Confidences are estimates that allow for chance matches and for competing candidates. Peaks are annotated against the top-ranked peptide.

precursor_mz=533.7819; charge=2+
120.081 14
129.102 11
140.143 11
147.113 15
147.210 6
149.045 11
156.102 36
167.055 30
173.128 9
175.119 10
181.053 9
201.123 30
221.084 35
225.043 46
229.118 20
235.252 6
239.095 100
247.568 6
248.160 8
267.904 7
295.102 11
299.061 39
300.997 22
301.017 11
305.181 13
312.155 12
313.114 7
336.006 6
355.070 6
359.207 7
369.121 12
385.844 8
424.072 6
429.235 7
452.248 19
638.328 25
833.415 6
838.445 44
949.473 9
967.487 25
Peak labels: y1 +K at 147.113 | y2 +T at 248.160 | y3 +G at 305.181 | y4 +F at 452.248 | y5 +W at 638.328 | y6 +K[Lactyl] at 838.445 | y7 +E at 967.487 | b2 +VE at 229.118 | b3 +K[Lactyl] at 429.235 | y1-18 at 129.102 | y7-18 at 949.473 | a2 at 201.123 | imm. F at 120.081
Call: VEK[Lactyl]WFGTK
Certainty: 0.90
Modified residues: lactylation on K3
Molecular formula: C51H75N11O14
Theoretical neutral mass: 1065.5495 Da
Matched intensity: 33%
Cleavages seen: 7 of 7
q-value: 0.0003
Precursor neutral mass: 1065.549 Da

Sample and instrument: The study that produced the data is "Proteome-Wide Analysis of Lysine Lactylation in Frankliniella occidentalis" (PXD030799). The sample was taken from Frankliniella sp. BIOUG14947-G11. Experimental condition: material: whole insect; extract: anti-lactyllysine immunoaffinity enrichment. Protein cleavage by trypsin. Fragmentation: HCD; instrument: Q Exactive HF.